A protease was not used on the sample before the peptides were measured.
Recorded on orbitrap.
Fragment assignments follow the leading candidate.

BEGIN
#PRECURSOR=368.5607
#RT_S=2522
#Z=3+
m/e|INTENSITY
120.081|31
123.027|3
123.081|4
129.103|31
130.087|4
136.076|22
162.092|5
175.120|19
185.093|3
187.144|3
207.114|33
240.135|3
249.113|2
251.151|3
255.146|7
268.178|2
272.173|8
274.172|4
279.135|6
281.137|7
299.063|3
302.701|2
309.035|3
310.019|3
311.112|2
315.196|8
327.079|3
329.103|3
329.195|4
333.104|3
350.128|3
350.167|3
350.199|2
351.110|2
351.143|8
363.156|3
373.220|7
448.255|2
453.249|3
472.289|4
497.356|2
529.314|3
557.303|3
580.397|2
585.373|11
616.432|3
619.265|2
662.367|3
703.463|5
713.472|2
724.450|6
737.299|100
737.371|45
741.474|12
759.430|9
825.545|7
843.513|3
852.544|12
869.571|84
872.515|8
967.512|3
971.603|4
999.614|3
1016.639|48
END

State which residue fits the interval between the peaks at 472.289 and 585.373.
The residue mass of leucine or isoleucine (L/I) is 113.084, which matches the gap of 113.084.

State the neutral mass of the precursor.
The expression (m/z − 1.00728) × 3 evaluates to 1102.660 Da.

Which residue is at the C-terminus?
R, arginine.

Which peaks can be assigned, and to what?
immonium F 120.081 | y1 175.120 | a2 207.114 | b4-H2O²⁺ 251.151 | y2-NH3 255.146 | y2 272.173 | y3 373.220 | y4 472.289 | int(KRLV) 497.356 | y5 585.373 | y6-NH3 724.450 | y6 741.474 | y7-NH3 852.544 | y7 869.571 | y8-NH3 999.614 | y8 1016.639

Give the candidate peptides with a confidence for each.
SFKRLVTPR (0.99)